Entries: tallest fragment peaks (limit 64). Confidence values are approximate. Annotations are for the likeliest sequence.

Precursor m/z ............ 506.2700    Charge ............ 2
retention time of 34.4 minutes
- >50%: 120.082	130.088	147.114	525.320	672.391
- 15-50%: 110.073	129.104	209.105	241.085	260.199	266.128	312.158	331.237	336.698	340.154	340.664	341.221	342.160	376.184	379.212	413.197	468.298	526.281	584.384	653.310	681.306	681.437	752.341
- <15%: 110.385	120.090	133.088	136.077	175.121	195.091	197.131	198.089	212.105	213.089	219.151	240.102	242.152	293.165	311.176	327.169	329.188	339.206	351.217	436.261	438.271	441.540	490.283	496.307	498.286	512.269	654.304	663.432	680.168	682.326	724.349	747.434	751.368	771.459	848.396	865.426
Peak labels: y1 +K (147.114) | y2 +I (260.199) | y3 +A (331.237) | y4 +H (468.298) | y5 +G (525.320) | y6 +F (672.391) | y6^2 (336.698) | y7 +V (771.459) | b2 +(-17.03)-QE (241.085) | b3 +V (340.154) | b6 +FGH (681.306) | b7 +A (752.341) | b8 +I (865.426) | y1-H2O (129.104) | y1-NH3 (130.088) | b8-NH3 (848.396) | a2 (213.089) | a3 (312.158) | a6 (653.310) | a7 (724.349) | internal GH (195.091) | internal HA (209.105) | internal GHA (266.128) | internal FGH (342.160) | internal GHAI (379.212) | internal FGHA (413.197) | imm. H (110.073) | imm. F (120.082)
Peptide: (-17.03)-QEVFGHAIK, probability 0.99
Chemical formula: C47H70N12O13
Calculated monoisotopic mass: 1010.5185 Da
Precursor error: +6.8 ppm
Precursor neutral mass: 1010.525 Da
Residues whose order the peaks leave open: Q1-E2

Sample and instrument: Source species: Homo sapiens. For these spectra the fragmentation method was HCD.